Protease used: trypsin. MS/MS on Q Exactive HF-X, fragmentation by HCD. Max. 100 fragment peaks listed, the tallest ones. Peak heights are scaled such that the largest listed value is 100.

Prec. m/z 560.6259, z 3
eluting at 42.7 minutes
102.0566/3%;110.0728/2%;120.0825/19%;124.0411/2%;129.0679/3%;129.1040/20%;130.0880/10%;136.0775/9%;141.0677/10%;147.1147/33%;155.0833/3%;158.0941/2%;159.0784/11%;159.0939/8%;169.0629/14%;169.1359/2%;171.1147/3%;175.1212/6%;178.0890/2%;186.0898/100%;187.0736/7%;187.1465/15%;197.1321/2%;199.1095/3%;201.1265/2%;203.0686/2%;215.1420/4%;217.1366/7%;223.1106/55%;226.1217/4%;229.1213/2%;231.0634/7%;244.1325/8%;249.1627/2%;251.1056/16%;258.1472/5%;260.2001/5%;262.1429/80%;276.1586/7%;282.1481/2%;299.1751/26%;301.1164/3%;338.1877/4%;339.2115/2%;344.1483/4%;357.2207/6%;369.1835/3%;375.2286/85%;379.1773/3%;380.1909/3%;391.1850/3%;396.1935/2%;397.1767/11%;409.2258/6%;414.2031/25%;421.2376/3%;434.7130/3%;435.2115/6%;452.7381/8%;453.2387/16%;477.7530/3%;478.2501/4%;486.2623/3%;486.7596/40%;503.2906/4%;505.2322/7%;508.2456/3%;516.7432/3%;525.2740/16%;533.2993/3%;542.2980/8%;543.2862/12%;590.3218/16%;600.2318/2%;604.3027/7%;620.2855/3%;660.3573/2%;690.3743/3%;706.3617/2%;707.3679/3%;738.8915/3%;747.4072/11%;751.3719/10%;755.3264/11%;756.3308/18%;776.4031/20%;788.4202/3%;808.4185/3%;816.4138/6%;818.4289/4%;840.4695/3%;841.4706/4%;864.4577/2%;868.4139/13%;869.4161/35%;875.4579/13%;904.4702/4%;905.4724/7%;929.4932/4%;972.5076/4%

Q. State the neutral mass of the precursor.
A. First m/z − 1.00728, then × 3: 1678.856 Da.

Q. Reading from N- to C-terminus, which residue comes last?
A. That is lysine (K).

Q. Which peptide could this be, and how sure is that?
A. GENYRPVIFVNDEK (high)

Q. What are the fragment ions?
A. Imm-E = 102.0566 | Imm-F = 120.0825 | y1-H2O = 129.1040 | y1-NH3 = 130.0880 | Imm-Y = 136.0775 | y1 = 147.1147 | a2 = 159.0784 | b2-H2O = 169.0629 | b2 = 187.0736 | y2-H2O = 258.1472 | y2 = 276.1586 | b3 = 301.1164 | y3 = 391.1850 | y4 = 505.2322 | y5 = 604.3027 | b5 = 620.2855 | y11++ = 690.3743 | y12-NH3++ = 738.8915 | y12++ = 747.4072 | y6 = 751.3719 | a7 = 788.4202 | b7 = 816.4138 | y7 = 864.4577 | b8 = 929.4932
Probably mixed in: TIPTDLVGM(ox)R, 2+, precursor 559.81. Ions: y1 = 175.1212 | b2 = 215.1420 | y3 = 379.1773 | y4 = 478.2501 | y6 = 706.3617 | y8 = 904.4702